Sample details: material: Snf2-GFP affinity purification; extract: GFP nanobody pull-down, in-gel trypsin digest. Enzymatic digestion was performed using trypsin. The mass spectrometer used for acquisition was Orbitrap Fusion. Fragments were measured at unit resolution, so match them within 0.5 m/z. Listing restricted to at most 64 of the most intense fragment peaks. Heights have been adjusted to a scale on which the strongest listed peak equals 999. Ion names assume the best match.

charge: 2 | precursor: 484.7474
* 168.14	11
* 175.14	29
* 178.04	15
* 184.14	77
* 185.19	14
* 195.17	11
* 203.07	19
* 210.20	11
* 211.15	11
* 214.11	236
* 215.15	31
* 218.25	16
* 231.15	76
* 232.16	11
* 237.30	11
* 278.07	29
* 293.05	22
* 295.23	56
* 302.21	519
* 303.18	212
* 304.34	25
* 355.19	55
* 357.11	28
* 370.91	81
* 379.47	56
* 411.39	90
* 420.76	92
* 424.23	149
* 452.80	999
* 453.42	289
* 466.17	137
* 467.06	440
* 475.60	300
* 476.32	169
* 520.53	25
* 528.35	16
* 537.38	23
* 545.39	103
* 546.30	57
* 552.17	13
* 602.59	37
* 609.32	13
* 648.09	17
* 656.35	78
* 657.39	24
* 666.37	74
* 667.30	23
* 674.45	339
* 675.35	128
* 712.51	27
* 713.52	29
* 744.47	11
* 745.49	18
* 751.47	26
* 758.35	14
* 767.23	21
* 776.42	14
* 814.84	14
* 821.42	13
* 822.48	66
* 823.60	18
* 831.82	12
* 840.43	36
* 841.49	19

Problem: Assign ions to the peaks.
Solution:
  295.23 b2
  411.39 y6^2
  424.23 b3
  475.60 prec-18^2
  537.38 b4
  545.39 y4
  656.35 y5-18
  666.37 b5
  667.30 b5 iso1
  674.45 y5
  675.35 y5 iso1
  822.48 b6
  823.60 b6 iso1

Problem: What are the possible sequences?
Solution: FM(ox)ELERK
How sure: 99%
Alternative assignments: none

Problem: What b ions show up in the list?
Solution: b2, b3, b4, b5 and b6.

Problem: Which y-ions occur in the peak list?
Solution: y4, y5 and y6.

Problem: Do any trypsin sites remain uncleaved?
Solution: It contains 1, located after R6.